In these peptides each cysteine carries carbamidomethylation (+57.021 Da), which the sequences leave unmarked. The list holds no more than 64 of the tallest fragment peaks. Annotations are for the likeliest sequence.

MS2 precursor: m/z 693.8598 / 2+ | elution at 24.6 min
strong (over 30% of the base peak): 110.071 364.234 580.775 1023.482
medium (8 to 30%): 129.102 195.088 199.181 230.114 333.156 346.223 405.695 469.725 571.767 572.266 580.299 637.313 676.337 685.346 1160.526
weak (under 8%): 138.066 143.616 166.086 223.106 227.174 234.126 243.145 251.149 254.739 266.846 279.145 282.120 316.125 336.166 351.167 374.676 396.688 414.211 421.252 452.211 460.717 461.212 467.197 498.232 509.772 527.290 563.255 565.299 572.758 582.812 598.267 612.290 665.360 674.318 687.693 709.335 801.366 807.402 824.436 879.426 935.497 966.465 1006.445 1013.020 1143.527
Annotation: y1 +F (166.086), y2 +G (223.106), y3 +Q (351.167), y4 +T (452.211), y5 +K (580.299), y8 +GQN (879.426), y9 +S (966.465), y10 +G (1023.482), y11 +H (1160.526), y11(2+) (580.775), y12(2+) +I (637.313), b2 +LI (227.174), b3 +H (364.234), b4 +G (421.252), b6 +SG (565.299), b8 +QN (807.402), b9 +K (935.497), b11(2+) +TQ (582.812), y3-H2O (333.156), y10-NH3 (1006.445), y11-NH3 (1143.527), y11-H2O(2+) (571.767), y11-NH3(2+) (572.266), b3-H2O (346.223), b7-NH3 (676.337), b10-H2O(2+) (509.772), a2 (199.181), prec-NH3(2+) (685.346), HG internal (195.088), TQ internal (230.114), NK internal (243.145), IH internal (251.149), HGS internal (282.120), imm. H (110.071)
Ranked matches:
- LIHGSGQNKTQGF (prob. 99%)
Calculated monoisotopic mass: 1385.7052 Da | Matched intensity: 75% | Source protein: Phytanoyl-CoA dioxygenase, peroxisomal (PHYH, O14832) | Protein positions: 262-274 | Organism: Homo sapiens

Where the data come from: The material is from Homo sapiens. The enzyme used for digestion was chymotrypsin. MS/MS on Q Exactive Plus, fragmentation by HCD.